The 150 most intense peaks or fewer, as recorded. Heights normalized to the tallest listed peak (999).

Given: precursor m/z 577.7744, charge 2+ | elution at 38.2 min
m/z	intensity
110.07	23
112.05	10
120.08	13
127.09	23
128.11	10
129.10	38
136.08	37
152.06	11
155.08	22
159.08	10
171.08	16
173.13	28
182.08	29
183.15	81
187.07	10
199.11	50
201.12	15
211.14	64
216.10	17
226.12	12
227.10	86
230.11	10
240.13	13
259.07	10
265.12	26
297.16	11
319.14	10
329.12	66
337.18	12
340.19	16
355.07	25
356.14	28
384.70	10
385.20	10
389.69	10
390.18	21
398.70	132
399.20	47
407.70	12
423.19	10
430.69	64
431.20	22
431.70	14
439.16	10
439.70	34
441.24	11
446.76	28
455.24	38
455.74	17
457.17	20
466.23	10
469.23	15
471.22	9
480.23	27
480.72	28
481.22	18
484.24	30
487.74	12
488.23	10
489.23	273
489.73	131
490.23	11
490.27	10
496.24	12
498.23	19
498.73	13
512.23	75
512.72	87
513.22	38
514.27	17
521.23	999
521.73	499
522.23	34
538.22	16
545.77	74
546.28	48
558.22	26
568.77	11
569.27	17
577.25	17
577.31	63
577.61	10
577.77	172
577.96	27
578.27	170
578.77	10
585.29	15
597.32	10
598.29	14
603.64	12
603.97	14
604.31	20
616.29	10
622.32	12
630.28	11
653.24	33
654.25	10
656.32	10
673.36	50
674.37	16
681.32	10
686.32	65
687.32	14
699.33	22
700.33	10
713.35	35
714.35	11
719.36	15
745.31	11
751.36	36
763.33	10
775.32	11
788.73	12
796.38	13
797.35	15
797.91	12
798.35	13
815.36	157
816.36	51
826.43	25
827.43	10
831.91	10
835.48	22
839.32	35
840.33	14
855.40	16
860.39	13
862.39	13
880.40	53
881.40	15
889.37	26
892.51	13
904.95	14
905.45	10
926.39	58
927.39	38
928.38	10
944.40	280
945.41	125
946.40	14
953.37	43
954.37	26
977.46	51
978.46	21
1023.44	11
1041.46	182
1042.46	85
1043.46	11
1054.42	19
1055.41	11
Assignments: 182.08 is y1 +Y | 329.12 is y2 +M[Oxidation] | 457.17 is y3 +Q | 558.22 is y4 +T | 686.32 is y5 +K | 815.36 is y6 +E | 944.40 is y7 +E | 1041.46 is y8 +P | 521.23 is y8++ | 211.14 is b2 +LP | 340.19 is b3 +E | 469.23 is b4 +E | 597.32 is b5 +K | 826.43 is b7 +TQ | 265.12 is y2-CH4SO | 439.16 is y3-H2O | 622.32 is y5-CH4SO | 751.36 is y6-CH4SO | 797.35 is y6-H2O | 880.40 is y7-CH4SO | 926.39 is y7-H2O | 977.46 is y8-CH4SO | 1023.44 is y8-H2O | 489.23 is y8-CH4SO++ | 512.23 is y8-H2O++ | 512.72 is y8-NH3++ | 183.15 is a2 | 545.77 is precursor-CH4SO++ | 568.77 is precursor-H2O++ | 577.77 is precursor++ | 199.11 is PE-CO internal | 227.10 is PE internal | 230.11 is TQ internal | 356.14 is PEE internal | 484.24 is PEEK internal | 585.29 is PEEKT internal | 713.35 is PEEKTQ internal | 136.08 is immonium Y | 489.73 is y8-CH4SO++ isotope | 490.23 is y8-CH4SO++ 2nd isotope | 513.22 is y8-NH3++ isotope | 521.73 is y8++ isotope | 522.23 is y8++ 2nd isotope | 546.28 is precursor-CH4SO++ isotope | 578.27 is precursor++ isotope | 578.77 is precursor++ 2nd isotope | 687.32 is y5 isotope | 714.35 is PEEKTQ internal isotope | 798.35 is y6-H2O isotope | 816.36 is y6 isotope | 827.43 is b7 isotope | 881.40 is y7-CH4SO isotope | 927.39 is y7-H2O isotope | 945.41 is y7 isotope | 946.40 is y7 2nd isotope | 978.46 is y8-CH4SO isotope | 1042.46 is y8 isotope | 1043.46 is y8 2nd isotope
Call: LPEEKTQM[Oxidation]Y [confident]
Elemental formula: C50H79N11O18S
Cleavages seen: 8 of 8
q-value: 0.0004
Protein match: Aldehyde oxidase (AOX1, Q06278)
Residues: 326-334
Species: Homo sapiens
Order taken from the database: none
Probably co-isolated: VTNWDDM[Oxidation]EK, 2+, precursor 577.25. Ions: 201.12 is b2 | 423.19 is y3 | 538.22 is y4 | 653.24 is y5 | 839.32 is y6 | 953.37 is y7 | 1054.42 is y8

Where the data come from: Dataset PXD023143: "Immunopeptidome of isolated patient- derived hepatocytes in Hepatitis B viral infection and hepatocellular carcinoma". Organism(s): Homo sapiens. Sample conditions: extract: HLA-I bound peptides (immunoprecipitation). Keep in mind that nobody digested this sample with a protease before measuring it. Acquisition: HCD on Orbitrap Fusion Lumos.